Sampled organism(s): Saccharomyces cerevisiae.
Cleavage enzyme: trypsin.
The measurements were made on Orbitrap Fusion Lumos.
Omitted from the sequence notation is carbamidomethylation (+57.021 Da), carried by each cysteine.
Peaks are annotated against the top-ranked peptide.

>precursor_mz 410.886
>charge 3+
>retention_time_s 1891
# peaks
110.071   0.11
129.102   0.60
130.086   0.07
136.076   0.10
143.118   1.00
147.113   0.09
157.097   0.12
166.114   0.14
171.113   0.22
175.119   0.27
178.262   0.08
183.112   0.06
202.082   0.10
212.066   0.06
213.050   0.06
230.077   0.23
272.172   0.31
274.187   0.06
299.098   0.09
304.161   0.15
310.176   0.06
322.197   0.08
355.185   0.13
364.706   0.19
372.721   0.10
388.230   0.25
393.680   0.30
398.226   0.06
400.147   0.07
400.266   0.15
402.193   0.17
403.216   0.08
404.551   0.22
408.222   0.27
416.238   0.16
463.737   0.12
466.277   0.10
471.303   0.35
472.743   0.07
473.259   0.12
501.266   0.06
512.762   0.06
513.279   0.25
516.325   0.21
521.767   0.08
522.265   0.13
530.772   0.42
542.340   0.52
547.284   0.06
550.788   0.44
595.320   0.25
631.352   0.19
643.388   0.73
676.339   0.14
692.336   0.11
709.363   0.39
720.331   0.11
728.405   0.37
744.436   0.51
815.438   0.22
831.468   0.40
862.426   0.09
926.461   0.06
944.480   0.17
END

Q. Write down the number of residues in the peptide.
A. Length: 12 residues.

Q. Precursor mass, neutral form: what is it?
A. 1229.636 Da = 3 × (m/z − 1.00728).

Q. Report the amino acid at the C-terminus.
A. R (arginine).

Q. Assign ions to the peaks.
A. 175.119 y1, 272.172 y2, 400.266 y3, 471.303 y4, 542.340 y5, 643.388 y6, 322.197 y6(2+), 744.436 y7, 372.721 y7(2+), 831.468 y8, 416.238 y8(2+), 473.259 y9(2+), 530.772 y10(2+), 171.113 b2, 521.767 y10-H2O(2+), 143.118 a2, 202.082 int NS, 230.077 int DN

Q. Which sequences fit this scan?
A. AVDNSTTAAKPR (prob. 0.99)

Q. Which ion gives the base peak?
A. That's a2 at m/z 143.118, in other words the first 2 residues (AV), charge 1+, minus CO.